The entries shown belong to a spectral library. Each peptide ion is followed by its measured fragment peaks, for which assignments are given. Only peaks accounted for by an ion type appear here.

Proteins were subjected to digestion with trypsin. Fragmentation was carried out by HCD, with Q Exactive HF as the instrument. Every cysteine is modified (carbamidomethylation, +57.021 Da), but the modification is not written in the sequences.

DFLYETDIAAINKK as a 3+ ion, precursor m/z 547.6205
120.081 80 F immonium; 129.102 13 y1-H2O+; 136.076 85 Y immonium; 147.113 9 y1+; 235.108 100 a2+; 263.103 44 b2+; 348.191 7 a3+; 389.255 8 y3+; 573.375 7 y5+; 633.349 8 y11++
644.409 34 y6+; 689.885 7 y12++; 973.579 13 y9+
Est. probability: 99%